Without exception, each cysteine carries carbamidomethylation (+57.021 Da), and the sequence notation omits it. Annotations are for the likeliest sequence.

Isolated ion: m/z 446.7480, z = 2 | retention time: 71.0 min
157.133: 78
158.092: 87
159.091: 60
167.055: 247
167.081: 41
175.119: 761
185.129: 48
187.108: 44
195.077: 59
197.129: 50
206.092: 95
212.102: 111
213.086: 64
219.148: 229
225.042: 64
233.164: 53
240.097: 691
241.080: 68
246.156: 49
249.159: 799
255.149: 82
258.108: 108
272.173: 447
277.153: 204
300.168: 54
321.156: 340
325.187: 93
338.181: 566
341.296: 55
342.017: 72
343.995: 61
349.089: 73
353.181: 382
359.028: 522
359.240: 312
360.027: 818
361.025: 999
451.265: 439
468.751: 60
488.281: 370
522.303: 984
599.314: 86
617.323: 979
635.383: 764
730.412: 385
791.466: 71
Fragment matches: 522.30 y4, 635.38 y5, 175.12 y1, 240.10 b2-H2O, 338.18 y2, 451.27 y3, 353.18 b3-H2O, 321.16 y2-NH3, 258.11 b2, 158.09 y1-NH3, 241.08 b2-NH3
Ranked matches:
1) EQLAIYR	0.99
Elemental formula: C40H65N11O12
Calculated monoisotopic mass: 891.4814 Da
Precursor mass error: +0.0 ppm
Intensity explained: 40%
Bonds covered: 5 of 6
Residues the ladder does not order: E1-Q2

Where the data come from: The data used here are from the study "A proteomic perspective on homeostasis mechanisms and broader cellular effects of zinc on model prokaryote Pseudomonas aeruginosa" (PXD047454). Biological source: Pseudomonas aeruginosa PAO1. Digestion enzyme: trypsin. The peptides were measured on Q Exactive.